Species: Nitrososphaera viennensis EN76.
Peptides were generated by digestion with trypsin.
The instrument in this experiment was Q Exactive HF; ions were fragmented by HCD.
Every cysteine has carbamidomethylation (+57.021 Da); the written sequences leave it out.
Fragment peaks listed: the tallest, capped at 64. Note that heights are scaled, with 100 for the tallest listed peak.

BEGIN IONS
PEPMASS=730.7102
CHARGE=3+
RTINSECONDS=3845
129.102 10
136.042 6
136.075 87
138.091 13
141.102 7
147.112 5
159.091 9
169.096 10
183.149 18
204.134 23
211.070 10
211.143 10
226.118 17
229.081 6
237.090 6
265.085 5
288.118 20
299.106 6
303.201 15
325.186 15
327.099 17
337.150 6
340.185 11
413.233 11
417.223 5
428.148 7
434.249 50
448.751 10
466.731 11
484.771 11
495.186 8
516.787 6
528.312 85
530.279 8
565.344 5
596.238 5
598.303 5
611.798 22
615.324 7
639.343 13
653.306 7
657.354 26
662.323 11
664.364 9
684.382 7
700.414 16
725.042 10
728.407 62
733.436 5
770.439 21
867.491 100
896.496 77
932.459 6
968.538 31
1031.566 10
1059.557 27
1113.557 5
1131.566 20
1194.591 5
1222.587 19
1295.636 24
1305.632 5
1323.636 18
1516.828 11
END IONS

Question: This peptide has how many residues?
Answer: Its length is 19 residues.

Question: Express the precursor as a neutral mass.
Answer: With 1.00728 as the proton mass, (m/z − 1.00728) × 3 = 2189.109 Da.

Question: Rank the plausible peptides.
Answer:
#1 YPRPTLPAYM[Dioxidation]TPIEPQVGK | fairly confident

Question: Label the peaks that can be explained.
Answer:
* 867.491 = y8
* 136.075 = imm Y
* 528.312 = y5
* 896.496 = b8
* 728.407 = b6
* 434.249 = y8^2
* 968.538 = y9
* 1059.557 = b9
* 657.354 = y6
* 1295.636 = a11
* 204.134 = y2
* 611.798 = b10^2
* 770.439 = y7
* 1131.566 = y10
* 1222.587 = b10
* 183.149 = internal LP-28
* 1323.636 = b11
* 327.099 = internal YM[Dioxidation]
* 226.118 = internal PQ
* 700.414 = a6
* 303.201 = y3
* 325.186 = internal PQV
* 639.343 = y6-18
* 413.233 = b7^2
* 662.323 = b11^2
* 340.185 = internal PIE
* 484.771 = y9^2
* 129.102 = y1-18
* 725.042 = p-17^3
* 211.143 = internal LP
* 448.751 = b8^2
* 169.096 = internal PA
* 1031.566 = a9
* 664.364 = internal PIEPQV
* 495.186 = internal PAYM[Dioxidation]
* 530.279 = b9^2
* 615.324 = b5
* 141.102 = internal PA-28
* 428.148 = internal YM[Dioxidation]T
* 237.090 = internal M[Dioxidation]T-28
* 299.106 = internal YM[Dioxidation]-28
* 565.344 = internal PRPTL
* 1305.632 = b11-18
* 1113.557 = y10-18
* 265.085 = internal M[Dioxidation]T
* 147.112 = y1
* 596.238 = internal PAYM[Dioxidation]T
* 417.223 = b3
* 1194.591 = a10